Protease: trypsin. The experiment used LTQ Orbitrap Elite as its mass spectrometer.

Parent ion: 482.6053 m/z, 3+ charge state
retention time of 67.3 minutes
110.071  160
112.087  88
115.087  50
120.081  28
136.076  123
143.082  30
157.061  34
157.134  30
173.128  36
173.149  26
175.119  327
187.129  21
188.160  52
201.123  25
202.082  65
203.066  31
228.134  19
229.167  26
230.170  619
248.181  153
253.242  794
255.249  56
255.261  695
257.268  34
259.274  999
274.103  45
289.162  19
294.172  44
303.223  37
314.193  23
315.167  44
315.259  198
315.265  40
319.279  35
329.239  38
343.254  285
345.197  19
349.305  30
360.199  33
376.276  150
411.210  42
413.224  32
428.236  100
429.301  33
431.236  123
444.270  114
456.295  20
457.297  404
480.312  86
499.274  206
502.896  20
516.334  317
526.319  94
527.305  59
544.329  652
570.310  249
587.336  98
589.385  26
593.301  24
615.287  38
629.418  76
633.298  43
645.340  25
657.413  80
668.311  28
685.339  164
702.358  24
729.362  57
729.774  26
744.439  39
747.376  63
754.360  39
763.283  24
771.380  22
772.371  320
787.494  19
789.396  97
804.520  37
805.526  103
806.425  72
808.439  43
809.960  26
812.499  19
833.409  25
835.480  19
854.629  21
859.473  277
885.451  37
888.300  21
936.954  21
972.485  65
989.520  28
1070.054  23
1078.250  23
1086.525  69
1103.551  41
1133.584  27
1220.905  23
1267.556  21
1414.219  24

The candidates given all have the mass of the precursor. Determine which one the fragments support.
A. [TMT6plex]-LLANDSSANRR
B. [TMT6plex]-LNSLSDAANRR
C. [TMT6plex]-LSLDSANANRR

[TMT6plex]-LNSLSDAANRR, labeled B.

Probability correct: 99%
Matched peaks: imm(R-NH3) at 112.087 | internal AA-CO at 115.087 | internal AA at 143.082 | internal SL-CO at 173.128 | y(1) at 175.119 | internal SL at 201.123 | internal NS at 202.082 | internal SD at 203.066 | cleaved tag at 230.170 | internal SDA at 274.103 | y(5)²⁺ at 294.172 | y(2)-NH3 at 314.193 | internal NSL at 315.167 | a(1) at 315.259 | b(1) at 343.254 | internal AANR at 413.224 | y(3)-NH3 at 428.236 | a(2) at 429.301 | b(2) at 457.297 | y(4)-NH3 at 499.274 | a(3) at 516.334 | b(3)-H2O at 526.319 | b(3)-NH3 at 527.305 | b(3) at 544.329 | y(5)-NH3 at 570.310 | y(5) at 587.336 | a(4) at 629.418 | b(4) at 657.413 | y(6)-NH3 at 685.339 | y(6) at 702.358 | b(5) at 744.439 | y(7)-H2O at 771.380 | y(7)-NH3 at 772.371 | y(7) at 789.396 | b(6) at 859.473 | y(8)-NH3 at 885.451 | y(9)-NH3 at 972.485 | y(9) at 989.520 | y(10)-NH3 at 1086.525 | y(10) at 1103.551